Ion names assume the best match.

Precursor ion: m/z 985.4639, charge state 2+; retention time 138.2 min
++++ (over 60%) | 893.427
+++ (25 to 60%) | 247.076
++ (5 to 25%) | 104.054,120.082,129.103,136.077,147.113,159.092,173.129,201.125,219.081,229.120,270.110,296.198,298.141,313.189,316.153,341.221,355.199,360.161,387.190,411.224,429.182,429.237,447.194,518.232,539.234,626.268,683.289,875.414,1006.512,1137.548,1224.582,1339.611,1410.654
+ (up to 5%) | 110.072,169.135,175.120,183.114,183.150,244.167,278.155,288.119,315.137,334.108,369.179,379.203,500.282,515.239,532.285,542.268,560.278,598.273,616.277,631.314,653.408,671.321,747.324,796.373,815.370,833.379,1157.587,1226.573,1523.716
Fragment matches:
- 147.11: y1+
- 278.16: y2+
- 379.20: y3+
- 539.23: y4+
- 626.27: y5+
- 683.29: y6+
- 796.37: y7+
- 893.43: y8+
- 1006.51: y9+
- 1137.55: y10+
- 1224.58: y11+
- 1339.61: y12+
- 1410.65: y13+
- 247.08: b2+
- 360.16: b3+
- 447.19: b4+
- 560.28: b5+
- 631.31: b6+
- 833.38: b8+
- 129.10: y1-H2O+
- 875.41: y8-H2O+
- 429.18: b4-H2O+
- 542.27: b5-H2O+
- 815.37: b8-H2O+
- 219.08: a2+
- 532.29: a5+
- 173.13: internal LS-CO
- 183.11: internal LS-H2O
- 201.13: internal LS
- 229.12: internal DL
- 298.14: internal DLS-H2O
- 316.15: internal DLS
- 334.11: internal DSM
- 355.20: internal PLGS
- 387.19: internal SLAD
- 429.24: internal DLSL
- 616.28: internal PLGSC[Carbamidomethyl]T
- 104.05: Imm-M
Candidate: MDLSLADSMIPLGSC[Carbamidomethyl]TMK, 99%
Calculated monoisotopic mass: 1968.9029 Da; Error: +5.3 ppm; Intensity explained: 77%; Bonds covered: 16 of 17; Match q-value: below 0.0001; Protein's organism: Candida albicans; Stretches of unproven order: M1-D2

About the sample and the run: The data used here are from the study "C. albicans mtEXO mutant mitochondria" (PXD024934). Sample organism: Candida albicans. Recorded for this sample: material: isolated mitochondria; extract: FASP trypsin digest. Digestion of the proteins employed trypsin. Which instrument and fragmentation? LTQ Orbitrap Elite and HCD.